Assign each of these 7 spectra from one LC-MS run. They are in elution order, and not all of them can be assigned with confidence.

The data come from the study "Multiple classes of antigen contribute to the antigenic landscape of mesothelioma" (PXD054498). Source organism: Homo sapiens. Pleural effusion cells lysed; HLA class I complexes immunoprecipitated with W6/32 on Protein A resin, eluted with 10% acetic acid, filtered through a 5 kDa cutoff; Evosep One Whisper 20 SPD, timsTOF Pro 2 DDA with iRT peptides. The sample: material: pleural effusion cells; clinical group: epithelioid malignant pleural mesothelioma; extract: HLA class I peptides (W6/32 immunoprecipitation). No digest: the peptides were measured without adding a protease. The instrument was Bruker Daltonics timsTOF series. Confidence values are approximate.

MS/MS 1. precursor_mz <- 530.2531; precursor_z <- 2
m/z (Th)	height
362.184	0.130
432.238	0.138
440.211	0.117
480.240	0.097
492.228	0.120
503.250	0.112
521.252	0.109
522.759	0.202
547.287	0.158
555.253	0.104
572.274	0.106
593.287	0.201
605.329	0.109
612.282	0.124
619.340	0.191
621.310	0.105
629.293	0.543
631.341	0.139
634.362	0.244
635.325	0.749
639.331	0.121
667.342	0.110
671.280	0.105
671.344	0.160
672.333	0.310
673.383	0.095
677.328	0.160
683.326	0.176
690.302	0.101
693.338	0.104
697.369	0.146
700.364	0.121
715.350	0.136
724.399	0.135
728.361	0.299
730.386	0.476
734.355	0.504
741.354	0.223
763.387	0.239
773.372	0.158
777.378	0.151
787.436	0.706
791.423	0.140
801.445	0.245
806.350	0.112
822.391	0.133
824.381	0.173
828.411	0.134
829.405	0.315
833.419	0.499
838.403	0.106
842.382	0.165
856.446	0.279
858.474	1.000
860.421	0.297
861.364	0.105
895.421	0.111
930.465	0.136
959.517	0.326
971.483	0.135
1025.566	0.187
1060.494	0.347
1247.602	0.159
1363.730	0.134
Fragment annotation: none
Peptide: unknown
Observed mass: 1058.492 Da

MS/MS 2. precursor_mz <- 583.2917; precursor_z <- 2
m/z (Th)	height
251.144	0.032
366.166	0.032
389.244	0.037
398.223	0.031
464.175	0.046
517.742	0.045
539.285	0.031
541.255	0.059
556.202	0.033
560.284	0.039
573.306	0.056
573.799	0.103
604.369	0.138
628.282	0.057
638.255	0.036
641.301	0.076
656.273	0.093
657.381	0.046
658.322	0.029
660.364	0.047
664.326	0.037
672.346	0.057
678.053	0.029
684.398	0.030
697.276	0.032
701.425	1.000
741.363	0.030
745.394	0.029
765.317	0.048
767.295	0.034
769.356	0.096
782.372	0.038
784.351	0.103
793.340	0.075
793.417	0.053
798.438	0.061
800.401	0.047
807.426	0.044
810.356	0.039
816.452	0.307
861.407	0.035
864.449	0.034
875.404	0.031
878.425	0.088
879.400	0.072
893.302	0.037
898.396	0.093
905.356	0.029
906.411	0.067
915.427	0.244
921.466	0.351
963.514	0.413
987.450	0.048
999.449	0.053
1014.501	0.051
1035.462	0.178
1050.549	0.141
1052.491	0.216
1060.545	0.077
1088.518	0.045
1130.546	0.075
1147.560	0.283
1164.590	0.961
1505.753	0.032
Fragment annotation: 672.346 -> y5; 800.401 -> y6 +Q; 915.427 -> y7 +D; 1052.491 -> y8 +H; 251.144 -> b2 +LH; 366.166 -> b3 +D; 641.301 -> b5 +QF; 769.356 -> b6 +Q; 906.411 -> b7 +H; 517.742 -> b8²⁺ +Q; 898.396 -> y7-NH3; 1035.462 -> y8-NH3; 741.363 -> a6; 878.425 -> a7
Peptide: LHDQFQHQL, firm
Molecular formula: C52H76N16O15
Calculated mass: 1164.5676 Da
Intensity explained: 19%
Taxon: Homo sapiens
Observed mass: 1164.569 Da
Likely also present: NSFDPSKITR/2 at m/z 582.80, with 389.244 -> y3; 464.175 -> b4; 604.369 -> y5; 701.425 -> y6; 816.452 -> y7; 963.514 -> y8; 1050.549 -> y9

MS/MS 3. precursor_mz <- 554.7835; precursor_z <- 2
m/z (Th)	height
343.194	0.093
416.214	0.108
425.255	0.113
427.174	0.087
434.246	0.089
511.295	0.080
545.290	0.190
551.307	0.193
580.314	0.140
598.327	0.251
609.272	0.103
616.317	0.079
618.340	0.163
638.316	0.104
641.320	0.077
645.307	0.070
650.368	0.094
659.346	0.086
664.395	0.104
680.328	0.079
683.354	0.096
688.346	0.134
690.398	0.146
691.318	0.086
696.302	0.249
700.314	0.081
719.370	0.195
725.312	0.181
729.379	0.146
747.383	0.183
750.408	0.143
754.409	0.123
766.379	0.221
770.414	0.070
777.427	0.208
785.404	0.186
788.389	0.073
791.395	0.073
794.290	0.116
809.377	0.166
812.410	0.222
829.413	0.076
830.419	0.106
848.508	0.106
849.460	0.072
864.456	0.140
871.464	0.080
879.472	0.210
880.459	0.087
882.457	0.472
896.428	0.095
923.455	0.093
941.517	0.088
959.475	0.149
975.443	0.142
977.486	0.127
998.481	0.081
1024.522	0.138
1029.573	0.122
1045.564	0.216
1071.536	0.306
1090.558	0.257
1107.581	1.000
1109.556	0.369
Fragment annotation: none
Peptide: unidentified
Observed mass: 1107.552 Da

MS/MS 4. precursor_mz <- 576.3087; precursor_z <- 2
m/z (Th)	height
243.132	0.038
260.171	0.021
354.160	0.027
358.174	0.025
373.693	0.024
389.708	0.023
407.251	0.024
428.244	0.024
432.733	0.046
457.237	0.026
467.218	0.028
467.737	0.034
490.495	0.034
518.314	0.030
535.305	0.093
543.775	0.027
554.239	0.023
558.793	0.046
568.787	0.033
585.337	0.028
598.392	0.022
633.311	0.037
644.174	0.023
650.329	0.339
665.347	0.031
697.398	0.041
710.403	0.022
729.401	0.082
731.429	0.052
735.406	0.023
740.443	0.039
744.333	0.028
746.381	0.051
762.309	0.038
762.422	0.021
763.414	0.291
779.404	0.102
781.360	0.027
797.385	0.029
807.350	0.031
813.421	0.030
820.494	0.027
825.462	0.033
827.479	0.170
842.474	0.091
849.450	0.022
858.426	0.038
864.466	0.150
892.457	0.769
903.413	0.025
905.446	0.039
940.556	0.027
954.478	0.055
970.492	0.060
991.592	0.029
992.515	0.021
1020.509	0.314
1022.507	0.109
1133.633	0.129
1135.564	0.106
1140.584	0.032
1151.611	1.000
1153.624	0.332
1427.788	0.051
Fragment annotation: 407.251 -> b3 +HRI; 535.305 -> b4 +Q; 650.329 -> b5 +D; 763.414 -> b6 +L; 892.457 -> b7 +E; 1020.509 -> b8 +Q; 243.132 -> y2-NH3; 633.311 -> b5-NH3; 746.381 -> b6-NH3; 373.693 -> b6-NH3²⁺; 864.466 -> a7; 992.515 -> a8; 1151.611 -> precursor
Peptide: HRIQDLEQL, good
Molecular formula: C49H82N16O16
Calculated mass: 1150.6095 Da
Intensity explained: 56%
Taxon: Homo sapiens
Observed mass: 1150.603 Da

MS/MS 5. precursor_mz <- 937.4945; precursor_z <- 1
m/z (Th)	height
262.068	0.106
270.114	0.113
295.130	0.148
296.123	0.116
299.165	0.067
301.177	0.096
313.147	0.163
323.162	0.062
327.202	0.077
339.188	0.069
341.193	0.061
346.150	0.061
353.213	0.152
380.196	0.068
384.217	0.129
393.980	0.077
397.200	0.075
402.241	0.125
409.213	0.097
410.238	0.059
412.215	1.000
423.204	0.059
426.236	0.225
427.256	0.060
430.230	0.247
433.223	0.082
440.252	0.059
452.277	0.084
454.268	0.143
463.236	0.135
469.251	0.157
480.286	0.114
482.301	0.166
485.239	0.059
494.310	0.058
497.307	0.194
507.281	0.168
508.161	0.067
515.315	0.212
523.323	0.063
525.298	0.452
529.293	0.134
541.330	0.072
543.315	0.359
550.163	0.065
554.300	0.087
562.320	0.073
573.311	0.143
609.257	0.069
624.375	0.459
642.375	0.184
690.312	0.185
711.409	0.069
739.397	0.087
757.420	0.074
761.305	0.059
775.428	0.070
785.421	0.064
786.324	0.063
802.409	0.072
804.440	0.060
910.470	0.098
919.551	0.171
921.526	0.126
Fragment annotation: 296.123 -> y2 +NY; 430.230 -> b5; 543.315 -> b6 +L; 642.375 -> b7 +V; 313.147 -> b4-H2O; 412.215 -> b5-H2O; 525.298 -> b6-H2O; 624.375 -> b7-H2O; 739.397 -> b8-NH3; 402.241 -> a5; 515.315 -> a6; 327.202 -> internal-LVN
Peptide: AATSVLVNY, good
Molecular formula: C42H68N10O14
Calculated mass: 936.4916 Da
Intensity explained: 41%
Taxon: Homo sapiens
Observed mass: 936.487 Da

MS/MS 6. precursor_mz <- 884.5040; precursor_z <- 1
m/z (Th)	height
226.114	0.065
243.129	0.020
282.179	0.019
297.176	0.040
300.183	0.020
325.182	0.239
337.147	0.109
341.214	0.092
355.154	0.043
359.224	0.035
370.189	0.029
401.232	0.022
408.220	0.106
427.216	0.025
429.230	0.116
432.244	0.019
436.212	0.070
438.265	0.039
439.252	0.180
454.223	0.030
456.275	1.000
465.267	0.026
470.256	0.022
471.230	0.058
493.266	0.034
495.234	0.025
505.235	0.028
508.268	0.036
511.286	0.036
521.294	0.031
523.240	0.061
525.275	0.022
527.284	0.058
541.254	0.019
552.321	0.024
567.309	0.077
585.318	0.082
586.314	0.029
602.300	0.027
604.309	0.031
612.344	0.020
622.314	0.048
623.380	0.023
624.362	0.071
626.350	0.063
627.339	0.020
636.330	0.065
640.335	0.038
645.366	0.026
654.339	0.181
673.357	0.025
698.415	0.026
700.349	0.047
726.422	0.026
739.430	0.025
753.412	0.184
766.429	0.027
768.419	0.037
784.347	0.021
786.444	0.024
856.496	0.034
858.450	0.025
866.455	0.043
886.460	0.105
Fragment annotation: 359.224 -> y3 +QVL; 456.275 -> y4 +P; 585.318 -> y5 +E; 698.415 -> y6 +L; 300.183 -> b3 +SVL; 429.230 -> b4 +E; 654.339 -> b6 +PQ; 753.412 -> b7 +V; 341.214 -> y3-H2O; 438.265 -> y4-H2O; 439.252 -> y4-NH3; 567.309 -> y5-H2O; 508.268 -> b5-H2O; 636.330 -> b6-H2O; 401.232 -> a4; 626.350 -> a6; 226.114 -> internal-PQ; 243.129 -> internal-LE; 325.182 -> internal-PQV; 337.147 -> internal-EPQ-H2O; 355.154 -> internal-EPQ; 454.223 -> internal-EPQV; 586.314 -> y5 iso1
Peptide: SVLEPQVL, good
Molecular formula: C40H69N9O13
Calculated mass: 883.5015 Da
Intensity explained: 65%
Taxon: Homo sapiens
Observed mass: 883.497 Da

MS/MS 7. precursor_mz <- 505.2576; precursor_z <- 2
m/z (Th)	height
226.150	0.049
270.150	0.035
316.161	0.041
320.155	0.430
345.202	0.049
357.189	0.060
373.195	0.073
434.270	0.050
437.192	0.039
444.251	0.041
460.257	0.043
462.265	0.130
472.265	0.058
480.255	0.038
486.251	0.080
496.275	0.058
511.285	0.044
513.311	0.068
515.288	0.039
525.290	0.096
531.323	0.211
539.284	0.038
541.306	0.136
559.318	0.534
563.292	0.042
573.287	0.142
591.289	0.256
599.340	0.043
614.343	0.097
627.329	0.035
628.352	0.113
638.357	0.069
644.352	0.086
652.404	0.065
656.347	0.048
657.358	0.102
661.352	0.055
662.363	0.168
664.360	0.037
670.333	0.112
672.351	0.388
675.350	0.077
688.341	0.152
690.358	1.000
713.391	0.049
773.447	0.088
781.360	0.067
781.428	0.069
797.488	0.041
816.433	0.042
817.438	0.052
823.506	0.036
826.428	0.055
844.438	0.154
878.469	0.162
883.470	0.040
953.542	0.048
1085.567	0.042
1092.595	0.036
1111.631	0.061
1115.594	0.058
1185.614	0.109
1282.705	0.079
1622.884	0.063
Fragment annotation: 320.155 -> y3 +PGF; 781.428 -> y7; 878.469 -> y8 +P; 357.189 -> b3 +MPK; 591.289 -> b5 +FS; 690.358 -> b6 +V; 844.438 -> b8 +PG; 486.251 -> b4-H2O; 573.287 -> b5-H2O; 672.351 -> b6-H2O; 826.428 -> b8-H2O; 563.292 -> a5; 662.363 -> a6; 816.433 -> a8; 496.275 -> precursor-H2O²⁺; 226.150 -> internal-PK; 460.257 -> internal-PKFS; 462.265 -> internal-KFSV; 559.318 -> internal-PKFSV
Peptide: MPKFSVPGF, firm
Molecular formula: C49H72N10O11S
Calculated mass: 1008.5103 Da
Intensity explained: 56%
Taxon: Homo sapiens
Observed mass: 1008.501 Da